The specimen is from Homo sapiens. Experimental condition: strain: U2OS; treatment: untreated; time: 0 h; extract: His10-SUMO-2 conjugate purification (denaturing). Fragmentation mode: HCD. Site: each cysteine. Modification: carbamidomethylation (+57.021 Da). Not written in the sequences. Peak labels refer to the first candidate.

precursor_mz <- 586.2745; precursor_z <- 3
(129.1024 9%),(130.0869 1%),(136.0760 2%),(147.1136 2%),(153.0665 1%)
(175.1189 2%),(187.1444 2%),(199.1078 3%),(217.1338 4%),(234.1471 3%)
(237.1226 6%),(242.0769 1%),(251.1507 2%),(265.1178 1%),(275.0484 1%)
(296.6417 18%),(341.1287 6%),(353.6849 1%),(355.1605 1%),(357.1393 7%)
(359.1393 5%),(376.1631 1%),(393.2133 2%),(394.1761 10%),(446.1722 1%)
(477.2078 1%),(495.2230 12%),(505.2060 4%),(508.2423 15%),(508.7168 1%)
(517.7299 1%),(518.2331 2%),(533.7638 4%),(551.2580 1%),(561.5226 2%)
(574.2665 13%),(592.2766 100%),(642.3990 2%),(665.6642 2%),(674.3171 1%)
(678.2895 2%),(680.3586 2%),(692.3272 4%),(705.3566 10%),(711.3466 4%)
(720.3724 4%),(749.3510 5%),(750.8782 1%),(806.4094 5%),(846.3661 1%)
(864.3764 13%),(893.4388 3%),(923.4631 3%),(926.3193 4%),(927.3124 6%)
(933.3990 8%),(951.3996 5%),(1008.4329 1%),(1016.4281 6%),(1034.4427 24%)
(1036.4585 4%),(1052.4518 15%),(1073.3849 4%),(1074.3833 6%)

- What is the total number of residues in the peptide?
  It contains 16 residues.

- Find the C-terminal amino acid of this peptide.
  The residue is lysine (K).

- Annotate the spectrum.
  y1 +K (147.1136), y2 +S (234.1471), y3 +C (394.1761), y4 +T (495.2230), y5 +P (592.2766), y5^2 (296.6417), y6 +L (705.3566), y7 +T (806.4094), y8 +S (893.4388), b3 +KTY (393.2133), b4 +D (508.2423), b6 +PS (692.3272), b7 +G (749.3510), b8 +D (864.3764), b9 +S (951.3996), b10 +T (1052.4518), y1-H2O (129.1024), y1-NH3 (130.0869), y3-H2O (376.1631), y4-H2O (477.2078), y5-H2O (574.2665), b6-H2O (674.3171), b8-H2O (846.3661), b9-H2O (933.3990), b10-H2O (1034.4427), b10-H2O^2 (517.7299), int(PT) (199.1078), int(TY-CO) (237.1226), int(TY) (265.1178), int(PTC-H2O) (341.1287), int(DPSG) (357.1393), int(PTC) (359.1393), int(PTCS) (446.1722), immonium Y (136.0760), b10-H2O^2 isotope (518.2331)

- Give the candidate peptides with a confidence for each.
  KTYDPSGDSTLPTCSK
Confidence: very strong

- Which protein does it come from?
  Nucleolar protein 58 (NOP58, Q9Y2X3), residues 426 to 441.

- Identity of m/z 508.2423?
  Peak m/z 508.2423 -> b4: the first 4 residues (KTYD), charge 1+.

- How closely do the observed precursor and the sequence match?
  Theoretical m/z = 586.2735, thus error = +1.8 ppm.